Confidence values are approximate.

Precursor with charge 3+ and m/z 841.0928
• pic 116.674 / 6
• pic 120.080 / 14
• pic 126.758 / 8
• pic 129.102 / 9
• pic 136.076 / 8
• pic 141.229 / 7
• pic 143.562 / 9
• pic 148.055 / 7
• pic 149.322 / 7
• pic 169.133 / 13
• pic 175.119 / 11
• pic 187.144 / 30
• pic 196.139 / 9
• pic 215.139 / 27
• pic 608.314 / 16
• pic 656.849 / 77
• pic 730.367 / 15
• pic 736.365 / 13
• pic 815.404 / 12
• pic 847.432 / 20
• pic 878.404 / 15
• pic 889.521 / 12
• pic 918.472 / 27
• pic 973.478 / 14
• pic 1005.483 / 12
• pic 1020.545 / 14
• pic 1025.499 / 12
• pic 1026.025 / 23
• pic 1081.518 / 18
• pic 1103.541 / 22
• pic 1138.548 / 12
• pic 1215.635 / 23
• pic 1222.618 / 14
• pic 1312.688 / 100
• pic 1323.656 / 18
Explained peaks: 175.12 y1 | 847.43 y8 | 918.47 y9 | 1215.64 y12 | 608.31 y12^2 | 1312.69 y13 | 656.85 y13^2 | 730.37 y14^2 | 1005.48 y20^2 | 1103.54 y22^2 | 215.14 b2 | 187.14 a2 | 120.08 Imm-F
Matches:
1. TLTPVSSSAAFM(ox)PPSLASGDLKGDR - 90%
Modified residues: oxidation on M12
Monoisotopic mass: 2520.2530 Da
Precursor error: +1.4 ppm
Explained intensity: 60%
Cleavages seen: 9 of 24
Precursor neutral mass: 2520.257 Da
Order not fixed by the main ion series: T1-L2, P4-V5, S6-F11, P14-L16, S18-D24

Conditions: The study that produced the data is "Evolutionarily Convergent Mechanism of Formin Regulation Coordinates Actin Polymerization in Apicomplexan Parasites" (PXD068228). Organism(s): Toxoplasma gondii ME49. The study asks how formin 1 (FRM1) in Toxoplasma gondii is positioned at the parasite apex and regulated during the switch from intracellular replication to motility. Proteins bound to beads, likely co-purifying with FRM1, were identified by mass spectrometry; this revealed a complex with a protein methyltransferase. Conditions of this sample: strain: ME49; extract: in-gel tryptic digest. The digestion used trypsin. What were the spectra measured on? Orbitrap Eclipse.